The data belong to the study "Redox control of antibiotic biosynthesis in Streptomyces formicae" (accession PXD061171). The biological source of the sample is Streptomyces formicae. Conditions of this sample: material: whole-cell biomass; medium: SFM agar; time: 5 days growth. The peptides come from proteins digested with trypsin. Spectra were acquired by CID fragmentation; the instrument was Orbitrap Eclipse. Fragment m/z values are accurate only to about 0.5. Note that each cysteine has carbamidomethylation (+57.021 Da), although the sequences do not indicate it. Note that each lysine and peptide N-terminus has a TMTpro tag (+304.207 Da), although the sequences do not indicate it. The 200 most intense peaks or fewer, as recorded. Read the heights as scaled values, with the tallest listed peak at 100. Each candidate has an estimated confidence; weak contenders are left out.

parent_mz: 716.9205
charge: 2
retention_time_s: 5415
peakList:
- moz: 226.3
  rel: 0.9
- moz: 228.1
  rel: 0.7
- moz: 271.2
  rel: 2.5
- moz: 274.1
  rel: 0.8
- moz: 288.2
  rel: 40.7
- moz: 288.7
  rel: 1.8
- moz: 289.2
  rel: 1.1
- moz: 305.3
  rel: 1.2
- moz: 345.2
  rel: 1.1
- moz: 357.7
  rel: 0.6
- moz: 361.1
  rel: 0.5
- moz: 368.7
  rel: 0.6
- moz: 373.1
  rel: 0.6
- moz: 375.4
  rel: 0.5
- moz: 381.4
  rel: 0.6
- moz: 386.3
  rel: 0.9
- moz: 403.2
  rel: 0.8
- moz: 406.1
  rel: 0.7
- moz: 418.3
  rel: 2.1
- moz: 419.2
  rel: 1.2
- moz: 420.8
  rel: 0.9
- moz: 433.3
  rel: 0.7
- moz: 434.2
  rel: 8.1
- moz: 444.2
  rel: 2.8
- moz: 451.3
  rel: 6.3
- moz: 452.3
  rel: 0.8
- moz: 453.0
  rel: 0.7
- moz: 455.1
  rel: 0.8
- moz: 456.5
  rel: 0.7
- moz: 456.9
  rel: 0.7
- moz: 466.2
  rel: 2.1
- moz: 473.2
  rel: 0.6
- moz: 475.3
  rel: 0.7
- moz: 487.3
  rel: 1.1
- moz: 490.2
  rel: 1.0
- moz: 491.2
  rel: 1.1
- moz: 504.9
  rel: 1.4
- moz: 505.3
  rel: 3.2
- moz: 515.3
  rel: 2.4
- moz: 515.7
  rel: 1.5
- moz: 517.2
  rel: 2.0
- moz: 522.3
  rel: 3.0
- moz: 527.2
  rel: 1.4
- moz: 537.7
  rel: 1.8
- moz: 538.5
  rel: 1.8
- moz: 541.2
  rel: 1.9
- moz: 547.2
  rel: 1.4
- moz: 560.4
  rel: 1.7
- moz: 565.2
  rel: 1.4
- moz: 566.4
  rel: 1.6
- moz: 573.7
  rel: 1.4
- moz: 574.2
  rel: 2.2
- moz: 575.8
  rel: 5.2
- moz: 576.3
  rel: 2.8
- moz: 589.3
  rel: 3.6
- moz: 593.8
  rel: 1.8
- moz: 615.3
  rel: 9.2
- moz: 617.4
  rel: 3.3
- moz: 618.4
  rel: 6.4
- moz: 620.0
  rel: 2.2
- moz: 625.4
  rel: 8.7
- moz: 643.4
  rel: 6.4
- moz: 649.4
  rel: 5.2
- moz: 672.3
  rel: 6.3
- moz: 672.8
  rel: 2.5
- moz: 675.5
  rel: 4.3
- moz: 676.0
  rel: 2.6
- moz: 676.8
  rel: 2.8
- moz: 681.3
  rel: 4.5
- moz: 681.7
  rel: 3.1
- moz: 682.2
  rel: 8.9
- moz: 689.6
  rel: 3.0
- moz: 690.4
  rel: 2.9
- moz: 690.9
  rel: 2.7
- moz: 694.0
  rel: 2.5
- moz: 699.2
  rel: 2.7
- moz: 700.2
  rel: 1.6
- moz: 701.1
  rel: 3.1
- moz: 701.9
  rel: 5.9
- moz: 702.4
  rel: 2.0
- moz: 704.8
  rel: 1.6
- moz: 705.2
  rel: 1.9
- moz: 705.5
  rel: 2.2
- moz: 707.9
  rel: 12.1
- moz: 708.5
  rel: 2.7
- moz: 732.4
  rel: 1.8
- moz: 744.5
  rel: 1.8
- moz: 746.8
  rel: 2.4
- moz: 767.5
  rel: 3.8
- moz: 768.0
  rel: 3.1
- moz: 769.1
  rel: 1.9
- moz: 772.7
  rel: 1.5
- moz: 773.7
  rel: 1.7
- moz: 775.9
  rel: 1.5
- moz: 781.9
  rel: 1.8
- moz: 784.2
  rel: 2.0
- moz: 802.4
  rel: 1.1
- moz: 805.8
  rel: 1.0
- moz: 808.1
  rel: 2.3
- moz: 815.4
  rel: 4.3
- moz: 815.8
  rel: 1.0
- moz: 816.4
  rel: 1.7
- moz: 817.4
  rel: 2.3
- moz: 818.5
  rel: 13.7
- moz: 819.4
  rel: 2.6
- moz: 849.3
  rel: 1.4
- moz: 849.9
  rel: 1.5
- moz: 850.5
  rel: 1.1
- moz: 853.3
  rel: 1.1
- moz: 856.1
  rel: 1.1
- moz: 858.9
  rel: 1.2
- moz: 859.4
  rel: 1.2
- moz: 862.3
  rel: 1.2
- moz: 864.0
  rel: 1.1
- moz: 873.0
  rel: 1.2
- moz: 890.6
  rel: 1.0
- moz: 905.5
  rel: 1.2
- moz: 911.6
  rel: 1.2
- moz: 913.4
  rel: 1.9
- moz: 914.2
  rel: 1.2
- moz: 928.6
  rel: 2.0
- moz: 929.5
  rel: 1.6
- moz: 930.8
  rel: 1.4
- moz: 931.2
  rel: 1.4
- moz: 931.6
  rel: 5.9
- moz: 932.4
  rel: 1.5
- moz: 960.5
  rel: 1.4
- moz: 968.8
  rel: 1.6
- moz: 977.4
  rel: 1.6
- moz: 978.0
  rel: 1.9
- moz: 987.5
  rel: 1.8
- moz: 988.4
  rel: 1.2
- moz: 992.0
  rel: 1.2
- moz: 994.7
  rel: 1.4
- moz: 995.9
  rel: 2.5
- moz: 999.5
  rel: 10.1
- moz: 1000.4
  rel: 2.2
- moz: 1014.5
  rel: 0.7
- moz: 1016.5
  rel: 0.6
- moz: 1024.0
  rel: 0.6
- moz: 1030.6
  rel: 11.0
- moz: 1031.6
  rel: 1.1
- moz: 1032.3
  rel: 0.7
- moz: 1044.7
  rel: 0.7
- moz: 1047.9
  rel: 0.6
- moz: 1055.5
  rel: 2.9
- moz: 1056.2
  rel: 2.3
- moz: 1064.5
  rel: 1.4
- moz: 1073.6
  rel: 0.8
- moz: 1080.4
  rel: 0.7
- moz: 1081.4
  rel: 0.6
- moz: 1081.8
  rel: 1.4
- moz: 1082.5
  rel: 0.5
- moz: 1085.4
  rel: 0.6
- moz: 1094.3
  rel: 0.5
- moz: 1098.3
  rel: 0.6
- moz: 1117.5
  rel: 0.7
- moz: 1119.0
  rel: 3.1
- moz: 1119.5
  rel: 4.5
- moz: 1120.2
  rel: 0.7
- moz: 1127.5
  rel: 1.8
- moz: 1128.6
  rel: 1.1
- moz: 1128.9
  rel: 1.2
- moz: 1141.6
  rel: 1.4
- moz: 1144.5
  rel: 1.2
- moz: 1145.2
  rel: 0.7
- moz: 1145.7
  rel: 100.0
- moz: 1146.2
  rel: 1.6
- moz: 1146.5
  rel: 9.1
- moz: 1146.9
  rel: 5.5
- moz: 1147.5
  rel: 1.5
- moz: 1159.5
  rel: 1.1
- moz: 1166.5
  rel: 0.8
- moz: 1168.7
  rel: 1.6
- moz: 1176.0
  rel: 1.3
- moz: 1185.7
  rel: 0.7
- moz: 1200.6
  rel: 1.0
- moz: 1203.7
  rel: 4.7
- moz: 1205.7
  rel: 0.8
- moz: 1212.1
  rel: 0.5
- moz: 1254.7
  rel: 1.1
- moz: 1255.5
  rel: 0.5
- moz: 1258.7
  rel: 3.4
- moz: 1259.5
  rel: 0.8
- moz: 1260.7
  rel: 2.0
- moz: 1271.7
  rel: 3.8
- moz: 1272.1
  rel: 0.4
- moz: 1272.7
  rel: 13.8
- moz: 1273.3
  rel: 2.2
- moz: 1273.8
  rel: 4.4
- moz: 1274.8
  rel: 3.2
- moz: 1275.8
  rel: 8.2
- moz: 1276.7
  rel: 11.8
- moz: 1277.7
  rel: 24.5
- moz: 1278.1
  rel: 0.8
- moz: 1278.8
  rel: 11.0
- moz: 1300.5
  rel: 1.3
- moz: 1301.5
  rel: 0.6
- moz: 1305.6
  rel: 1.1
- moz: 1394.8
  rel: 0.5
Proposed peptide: EALAELVDLR
Estimated confidence: 99%
Alternative assignments: n/a
Mods: only the fixed ones | Formula: C57[13C]7H110N14[15N]2O20 | Theoretical neutral mass: 1431.8258 Da | Precursor mass error: +0.5 ppm | Explained intensity: 38% | Bonds covered: 9 of 9 | Taxon: Streptomyces formicae | Precursor neutral mass: 1431.826 Da
Fragment ions: 288.2 y2 +LR, 615.3 y5 +LVD, 815.4 y7 +AE, 999.5 y9 +AL, 434.2 b1 +E, 505.3 b2 +A, 618.4 b3 +L, 689.6 b4 +A, 818.5 b5 +E, 931.6 b6 +L, 1030.6 b7 +V, 1145.7 b8 +D, 1258.7 b9 +L, 271.2 y2-NH3, 707.9 parent-H2O^2+, 819.4 b5 isotope, 932.4 b6 isotope, 1000.4 y9 isotope, 1031.6 b7 isotope